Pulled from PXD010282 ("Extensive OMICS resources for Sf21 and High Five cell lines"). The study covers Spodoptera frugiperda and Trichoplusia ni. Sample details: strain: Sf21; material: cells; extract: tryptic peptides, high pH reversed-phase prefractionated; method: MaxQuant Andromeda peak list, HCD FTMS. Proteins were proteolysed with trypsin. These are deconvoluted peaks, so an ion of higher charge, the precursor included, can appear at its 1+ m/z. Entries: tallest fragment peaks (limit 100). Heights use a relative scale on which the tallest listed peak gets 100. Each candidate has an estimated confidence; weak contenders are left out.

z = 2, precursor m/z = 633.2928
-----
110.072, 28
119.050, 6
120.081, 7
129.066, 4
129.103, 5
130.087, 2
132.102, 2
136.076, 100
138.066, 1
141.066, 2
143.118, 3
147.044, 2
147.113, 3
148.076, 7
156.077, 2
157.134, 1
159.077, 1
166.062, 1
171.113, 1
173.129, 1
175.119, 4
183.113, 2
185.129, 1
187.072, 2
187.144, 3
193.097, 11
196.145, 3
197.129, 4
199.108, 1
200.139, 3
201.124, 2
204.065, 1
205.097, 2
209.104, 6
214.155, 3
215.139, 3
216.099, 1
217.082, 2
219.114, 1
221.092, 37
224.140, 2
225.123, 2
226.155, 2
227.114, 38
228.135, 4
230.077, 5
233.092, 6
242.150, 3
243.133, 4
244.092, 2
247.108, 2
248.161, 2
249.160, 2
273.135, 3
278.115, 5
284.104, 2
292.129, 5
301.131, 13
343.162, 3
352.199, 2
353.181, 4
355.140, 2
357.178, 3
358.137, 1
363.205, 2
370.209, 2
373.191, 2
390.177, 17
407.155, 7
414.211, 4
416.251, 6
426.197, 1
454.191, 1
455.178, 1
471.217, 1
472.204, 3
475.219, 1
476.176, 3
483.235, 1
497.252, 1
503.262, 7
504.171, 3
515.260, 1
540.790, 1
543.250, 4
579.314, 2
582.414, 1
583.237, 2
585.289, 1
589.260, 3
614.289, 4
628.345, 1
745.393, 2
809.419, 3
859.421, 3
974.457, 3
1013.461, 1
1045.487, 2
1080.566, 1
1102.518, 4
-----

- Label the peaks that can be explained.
  immonium H (110.072), internal-GA (129.066), immonium Y (136.076), internal-AD-CO (159.077), internal-AD (187.072), a2 (193.097), internal-NL-CO (200.139), y2-H2O (209.104), internal-LE-CO (215.139), b2 (221.092), internal-LE-H2O (225.123), y2 (227.114), internal-NL (228.135), internal-DN (230.077), internal-LE (243.133), internal-GAD (244.092), internal-YH-CO (273.135), b3 (292.129), internal-YH (301.131), internal-DNL (343.162), internal-NLE (357.178), internal-GADN (358.137), y3 (390.177), b4 (407.155), internal-IYH (414.211), internal-DNLE (472.204), y4 (503.262), b5-NH3 (504.171), y10-NH3++ (543.250), y5-H2O (614.289), y6 (745.393), y8 (974.457), y9 (1045.487), y10 (1102.518)

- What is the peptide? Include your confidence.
  YGADNLEIYHA (very high, 99%)

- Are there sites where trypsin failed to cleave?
  Zero.

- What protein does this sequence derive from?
  thioredoxin-disulfide reductase (NADPH) (SFRICE_000994, A0A2H1VTD3, Spodoptera frugiperda), residues 445 to 455; number of other genes with the same peptide: 1.

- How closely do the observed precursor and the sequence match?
  Error -1.1 ppm vs. calculated m/z 633.2935.

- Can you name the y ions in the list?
  y2, y3, y4, y6, y8, y9 and y10.